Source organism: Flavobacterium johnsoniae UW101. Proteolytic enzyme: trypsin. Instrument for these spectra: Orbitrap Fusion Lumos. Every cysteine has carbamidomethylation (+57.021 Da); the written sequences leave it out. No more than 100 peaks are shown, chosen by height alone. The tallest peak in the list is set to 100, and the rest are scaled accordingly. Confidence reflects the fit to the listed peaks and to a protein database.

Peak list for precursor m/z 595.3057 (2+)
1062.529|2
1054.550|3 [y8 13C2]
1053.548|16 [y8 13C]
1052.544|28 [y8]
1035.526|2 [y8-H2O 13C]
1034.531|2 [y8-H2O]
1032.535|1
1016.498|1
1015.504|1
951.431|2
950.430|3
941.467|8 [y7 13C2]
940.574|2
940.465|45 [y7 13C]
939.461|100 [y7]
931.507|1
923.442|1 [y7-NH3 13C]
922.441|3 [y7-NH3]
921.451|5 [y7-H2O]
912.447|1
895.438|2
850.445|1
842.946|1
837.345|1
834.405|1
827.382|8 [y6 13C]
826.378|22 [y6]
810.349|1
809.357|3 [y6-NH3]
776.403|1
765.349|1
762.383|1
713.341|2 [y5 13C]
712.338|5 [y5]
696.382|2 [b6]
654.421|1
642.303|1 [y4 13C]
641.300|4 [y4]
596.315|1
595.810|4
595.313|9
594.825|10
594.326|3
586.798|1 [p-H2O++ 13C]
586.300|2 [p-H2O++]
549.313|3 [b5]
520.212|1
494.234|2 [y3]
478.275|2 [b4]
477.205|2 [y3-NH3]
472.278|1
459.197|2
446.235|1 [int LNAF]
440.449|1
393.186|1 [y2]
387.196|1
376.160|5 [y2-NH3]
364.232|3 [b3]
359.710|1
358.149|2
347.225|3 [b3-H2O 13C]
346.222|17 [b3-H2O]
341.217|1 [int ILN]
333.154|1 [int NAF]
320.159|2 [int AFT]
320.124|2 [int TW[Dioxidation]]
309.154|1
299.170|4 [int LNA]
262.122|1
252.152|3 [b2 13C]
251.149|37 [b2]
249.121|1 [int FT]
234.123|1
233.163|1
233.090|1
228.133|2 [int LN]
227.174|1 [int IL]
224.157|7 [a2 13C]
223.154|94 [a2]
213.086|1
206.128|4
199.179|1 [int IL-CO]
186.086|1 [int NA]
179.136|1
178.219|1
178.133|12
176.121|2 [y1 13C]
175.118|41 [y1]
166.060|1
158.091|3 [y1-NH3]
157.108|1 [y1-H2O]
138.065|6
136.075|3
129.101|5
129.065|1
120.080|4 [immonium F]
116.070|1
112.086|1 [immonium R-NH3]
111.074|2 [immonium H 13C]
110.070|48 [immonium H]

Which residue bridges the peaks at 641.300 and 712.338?
With a residue mass of 71.037, alanine (A) matches the gap of 71.038.

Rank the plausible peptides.
  HILNAFTW[Dioxidation]R [high, 90%]